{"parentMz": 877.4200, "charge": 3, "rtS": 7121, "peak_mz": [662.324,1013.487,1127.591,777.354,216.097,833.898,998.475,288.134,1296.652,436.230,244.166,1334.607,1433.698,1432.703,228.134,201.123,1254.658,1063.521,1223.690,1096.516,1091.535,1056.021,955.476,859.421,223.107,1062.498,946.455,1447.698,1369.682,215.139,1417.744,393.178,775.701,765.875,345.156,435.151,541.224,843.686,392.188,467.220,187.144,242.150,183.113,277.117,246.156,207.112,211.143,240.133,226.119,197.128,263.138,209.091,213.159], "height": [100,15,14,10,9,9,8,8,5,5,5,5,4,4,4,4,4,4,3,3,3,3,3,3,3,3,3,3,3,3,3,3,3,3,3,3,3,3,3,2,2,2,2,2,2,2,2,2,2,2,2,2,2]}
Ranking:
#1 GTFSQLSELHC(cam)DKLHVDPENFR with an M+1 precursor, probability 90%
Mods: carbamidomethylation on C11; Chemical formula: C114H173N33O37S; Monoisotopic mass: 2628.2391 Da; Precursor neutral mass: 2629.238 Da (M+1 peak); Residues whose order the peaks leave open: G1-S4, Q5-L6, S7-L9, H10-C11, K13-L14, H15-V16, P18-E19, N20-R22
Labelled peaks: int(LS-H2O) 183.11; int(LS) 201.12; int(SQ) 216.10; int(QL) 242.15; b3-H2O 288.13; b4 393.18; y3 436.23; int(HC(cam)DK) 541.22; y5 662.32; y6 777.35; y13++ 833.90; b9-NH3 946.46; y16++ 998.48; y8 1013.49; y10 1254.66; y11 1369.68

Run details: The sample under study is from Homo sapiens. Cleaved with trypsin. Precursors were fragmented using HCD.